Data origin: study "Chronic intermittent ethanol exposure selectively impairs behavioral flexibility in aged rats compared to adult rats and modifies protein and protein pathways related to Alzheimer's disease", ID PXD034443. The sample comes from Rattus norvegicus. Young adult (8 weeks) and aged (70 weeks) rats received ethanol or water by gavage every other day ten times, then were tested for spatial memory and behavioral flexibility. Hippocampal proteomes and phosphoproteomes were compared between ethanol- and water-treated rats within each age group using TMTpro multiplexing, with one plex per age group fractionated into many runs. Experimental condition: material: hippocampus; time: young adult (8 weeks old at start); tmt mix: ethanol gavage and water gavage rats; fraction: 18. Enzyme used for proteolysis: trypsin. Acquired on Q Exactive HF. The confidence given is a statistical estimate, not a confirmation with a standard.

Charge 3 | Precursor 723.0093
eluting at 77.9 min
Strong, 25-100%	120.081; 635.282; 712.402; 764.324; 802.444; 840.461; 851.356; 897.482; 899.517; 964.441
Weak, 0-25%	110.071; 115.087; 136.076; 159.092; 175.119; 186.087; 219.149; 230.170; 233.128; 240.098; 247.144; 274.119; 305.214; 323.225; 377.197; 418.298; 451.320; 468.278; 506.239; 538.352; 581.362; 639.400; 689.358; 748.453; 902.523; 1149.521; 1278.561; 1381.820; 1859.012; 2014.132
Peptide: VFSWLQQEGQLSEEEMAR
Confidence in the match: 0.99
Precursor mass error: +0.4 ppm; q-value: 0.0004; Protein's organism: Rattus norvegicus; Measured neutral mass: 2166.006 Da; Order taken from the database: V1-F2, S3-Q7, G9-Q10, M16-A17
Marked peaks: {"y7": 851.36, "y8": 964.44, "immonium F": 120.08, "y5": 635.28, "y6": 764.32, "y1": 175.12, "a2": 219.15, "y10": 1149.52, "immonium W": 159.09, "y4": 506.24, "internal-SW": 274.12, "internal-GQ": 186.09, "y3": 377.20, "b2": 247.14, "y11": 1278.56}